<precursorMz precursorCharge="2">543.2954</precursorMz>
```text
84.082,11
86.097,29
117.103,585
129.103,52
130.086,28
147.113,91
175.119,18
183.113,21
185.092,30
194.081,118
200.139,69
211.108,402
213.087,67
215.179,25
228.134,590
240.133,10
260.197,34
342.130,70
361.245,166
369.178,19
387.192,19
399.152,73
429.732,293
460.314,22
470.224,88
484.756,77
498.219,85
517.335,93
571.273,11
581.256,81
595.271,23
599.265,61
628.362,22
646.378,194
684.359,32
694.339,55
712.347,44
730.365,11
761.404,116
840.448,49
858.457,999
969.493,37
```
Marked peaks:
- 147.113: y1 +K
- 260.197: y2 +L
- 361.245: y3 +T
- 460.314: y4 +V
- 517.335: y5 +G
- 646.378: y6 +E
- 761.404: y7 +D
- 858.457: y8 +P
- 429.732: y8^2
- 228.134: b2 +VQ
- 129.103: y1-H2O
- 130.086: y1-NH3
- 628.362: y6-H2O
- 840.448: y8-H2O
- 969.493: y9-NH3
- 484.756: y9-H2O^2
- 211.108: b2-NH3
- 200.139: a2
- 185.092: internal PD-CO
- 213.087: internal PD
- 342.130: internal PDE
- 399.152: internal PDEG
- 498.219: internal PDEGV
- 599.265: internal PDEGVT
- 84.082: imm K-NH3
- 86.097: imm L/I
Proposed peptide: VQPDEGVTLK
Match confidence: high
PTMs: none | Elemental formula: C47H80N12O17 | Error: -0.2 ppm | Intensity explained: 76% | Order taken from the database: V1-Q2

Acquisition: Organism(s): Frankia alni ACN14a. Conditions of this sample: strain: ACN14a. Enzymatic digestion was performed using trypsin. The experiment used Q Exactive as its mass spectrometer.